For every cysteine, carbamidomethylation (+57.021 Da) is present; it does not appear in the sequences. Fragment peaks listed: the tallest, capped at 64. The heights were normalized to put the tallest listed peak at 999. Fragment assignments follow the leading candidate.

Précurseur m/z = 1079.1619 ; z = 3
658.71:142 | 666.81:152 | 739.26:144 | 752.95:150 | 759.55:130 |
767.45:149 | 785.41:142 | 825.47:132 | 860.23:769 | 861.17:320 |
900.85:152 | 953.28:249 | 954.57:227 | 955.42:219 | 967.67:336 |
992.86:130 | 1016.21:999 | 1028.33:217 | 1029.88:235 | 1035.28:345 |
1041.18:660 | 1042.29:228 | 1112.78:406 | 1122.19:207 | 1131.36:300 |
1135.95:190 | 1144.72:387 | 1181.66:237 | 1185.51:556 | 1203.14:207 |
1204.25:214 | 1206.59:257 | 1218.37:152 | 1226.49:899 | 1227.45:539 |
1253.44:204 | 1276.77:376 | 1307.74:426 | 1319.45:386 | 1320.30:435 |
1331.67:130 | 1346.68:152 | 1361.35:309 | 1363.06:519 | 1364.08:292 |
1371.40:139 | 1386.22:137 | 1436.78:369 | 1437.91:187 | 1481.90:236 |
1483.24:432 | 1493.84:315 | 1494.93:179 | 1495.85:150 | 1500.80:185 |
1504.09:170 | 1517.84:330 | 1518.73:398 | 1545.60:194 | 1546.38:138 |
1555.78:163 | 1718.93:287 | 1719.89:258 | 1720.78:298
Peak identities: 825.47 (y6); 967.67 (y8 +AA); 1181.66 (y10 +VD); 1436.78 (y13 +PSA); 1493.84 (y14 +G); 1718.93 (y16 +PQ); 860.23 (y16^2); 953.28 (y17^2 +W); 1226.49 (y22^2); 1319.45 (y23^2 +W); 1363.06 (y24^2 +S); 1041.18 (y27^3 +GW(+15.99)H); 785.41 (b6); 1331.67 (b11); 1517.84 (b12 +W); 759.55 (b12^2); 900.85 (b15^2 +PQG); 992.86 (b17^2 +PS); 1028.33 (b18^2 +A); 1545.60 (b27^2); 767.45 (b6-H2O); 1500.80 (b12-NH3); 1437.91 (y13 iso1); 1494.93 (y14 iso1); 1719.89 (y16 iso1)
ID: DGW(+15.99)HSWPIAHQWPQGPSAVDAAFSWEEK (30%) / DGWH(+15.99)SWPIAHQWPQGPSAVDAAFSWEEK (5%)
Precursor neutral mass: 3234.464 Da

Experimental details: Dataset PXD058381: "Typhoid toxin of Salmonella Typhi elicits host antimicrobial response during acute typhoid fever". Species of origin: Homo sapiens. The protein sample was treated with trypsin for digestion. Acquisition: CID on LTQ Orbitrap Elite. Fragment masses are of low resolution, good to about 0.5 m/z.